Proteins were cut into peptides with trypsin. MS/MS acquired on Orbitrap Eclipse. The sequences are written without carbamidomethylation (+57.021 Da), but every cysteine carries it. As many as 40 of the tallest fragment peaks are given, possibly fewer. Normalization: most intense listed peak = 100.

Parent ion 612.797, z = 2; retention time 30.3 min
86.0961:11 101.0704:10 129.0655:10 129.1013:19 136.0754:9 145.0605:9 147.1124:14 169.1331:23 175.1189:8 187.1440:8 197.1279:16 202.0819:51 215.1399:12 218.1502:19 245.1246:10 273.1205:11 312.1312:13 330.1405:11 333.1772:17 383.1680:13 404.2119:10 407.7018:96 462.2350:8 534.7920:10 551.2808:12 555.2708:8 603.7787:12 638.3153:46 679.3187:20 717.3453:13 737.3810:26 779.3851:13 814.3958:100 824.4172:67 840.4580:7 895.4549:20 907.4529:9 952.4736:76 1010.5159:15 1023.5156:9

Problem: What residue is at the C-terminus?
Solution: It is lysine (K).

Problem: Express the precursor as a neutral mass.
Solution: 1223.579 Da, calculated as (m/z − 1.00728) × 2.

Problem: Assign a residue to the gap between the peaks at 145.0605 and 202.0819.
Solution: The spacing comes out at 57.0214. That corresponds to glycine (G), residue mass 57.0215.

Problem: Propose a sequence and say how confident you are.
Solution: SGGAGASVSFADAK
Estimated probability: 99%

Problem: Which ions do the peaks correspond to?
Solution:
y1: 147.11
y2: 218.15
y3: 333.18
y4: 404.21
y5: 551.28
y6: 638.32
y7: 737.38
y8: 824.42
y9: 895.45
y10: 952.47
y11: 1023.52
b2: 145.06
b3: 202.08
b4: 273.12
b5: 330.14
y1-H2O: 129.10
b5-H2O: 312.13
b6-H2O: 383.17
a4: 245.12
int(GA-CO): 101.07
int(GA): 129.07

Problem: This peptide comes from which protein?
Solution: Ribosome biogenesis protein BOP1 homolog (TGME49_301390, A0A125YLE8), residues 184 to 197.

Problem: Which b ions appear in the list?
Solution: b2, b3, b4 and b5.

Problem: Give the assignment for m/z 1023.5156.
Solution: That's y11 at m/z 1023.5156, in other words the last 11 residues (AGASVSFADAK), charge 1+.

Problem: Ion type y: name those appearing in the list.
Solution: y1, y2, y3, y4, y5, y6, y7, y8, y9, y10 and y11.